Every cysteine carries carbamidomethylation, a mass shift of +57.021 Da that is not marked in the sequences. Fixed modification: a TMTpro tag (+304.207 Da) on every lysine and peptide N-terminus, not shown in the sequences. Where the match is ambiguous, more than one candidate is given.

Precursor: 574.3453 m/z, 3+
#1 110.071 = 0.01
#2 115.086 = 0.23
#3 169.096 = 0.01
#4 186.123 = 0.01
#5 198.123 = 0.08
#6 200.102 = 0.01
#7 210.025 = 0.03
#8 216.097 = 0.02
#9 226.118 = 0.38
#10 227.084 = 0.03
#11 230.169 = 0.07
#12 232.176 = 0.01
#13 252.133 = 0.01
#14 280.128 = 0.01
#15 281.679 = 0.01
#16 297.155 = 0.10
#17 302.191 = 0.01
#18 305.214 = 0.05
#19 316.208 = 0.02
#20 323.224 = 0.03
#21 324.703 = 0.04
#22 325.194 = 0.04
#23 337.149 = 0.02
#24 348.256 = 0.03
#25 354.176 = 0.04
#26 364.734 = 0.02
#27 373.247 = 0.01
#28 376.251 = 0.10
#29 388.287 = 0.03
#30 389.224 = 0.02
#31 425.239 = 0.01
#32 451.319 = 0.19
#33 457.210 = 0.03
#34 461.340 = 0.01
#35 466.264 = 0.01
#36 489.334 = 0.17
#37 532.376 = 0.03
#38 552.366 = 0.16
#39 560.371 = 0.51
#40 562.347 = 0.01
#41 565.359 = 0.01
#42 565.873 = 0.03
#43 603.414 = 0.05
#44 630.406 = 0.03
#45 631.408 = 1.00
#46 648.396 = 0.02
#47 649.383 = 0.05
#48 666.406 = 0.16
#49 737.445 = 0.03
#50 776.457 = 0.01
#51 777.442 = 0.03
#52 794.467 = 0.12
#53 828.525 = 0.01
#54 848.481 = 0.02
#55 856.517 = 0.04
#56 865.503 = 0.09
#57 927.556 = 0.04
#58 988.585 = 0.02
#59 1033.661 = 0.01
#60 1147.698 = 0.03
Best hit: ALAAPQAGANTK
How sure: 99%
Also possible: none
Mods: only the fixed ones | Calculated mass: 1720.0129 Da | Intensity explained: 83% | Bonds covered: 10 of 11 | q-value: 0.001 | From protein: Zinc finger C2HC domain-containing protein 1A (Zc2hc1a, A0A8I6AU51) | Organism: Rattus norvegicus | Residues whose order the peaks leave open: P5-Q6
Annotation: 451.319 is y1, 552.366 is y2, 666.406 is y3, 737.445 is y4, 794.467 is y5, 865.503 is y6, 376.251 is b1, 489.334 is b2, 560.371 is b3, 631.408 is b4, 856.517 is b6, 927.556 is b7, 648.396 is y3-H2O, 649.383 is y3-NH3, 324.703 is y3-H2O²⁺, 325.194 is y3-NH3²⁺, 776.457 is y5-H2O, 777.442 is y5-NH3, 389.224 is y5-NH3²⁺, 848.481 is y6-NH3, 348.256 is a1, 461.340 is a2, 532.376 is a3, 603.414 is a4, 828.525 is a6, 169.096 is internal AP, 198.123 is internal PQ-CO, 200.102 is internal QA, 216.097 is internal NT, 226.118 is internal PQ, 297.155 is internal APQ, 354.176 is internal PQAG, 305.214 is cleaved tag

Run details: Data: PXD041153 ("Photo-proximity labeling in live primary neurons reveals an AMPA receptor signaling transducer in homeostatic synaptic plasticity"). Origin (species): Rattus norvegicus. Protease for the digest: trypsin. Which instrument? Orbitrap Exploris 480. The software merged each recognised isotope cluster into one peak at charge 1.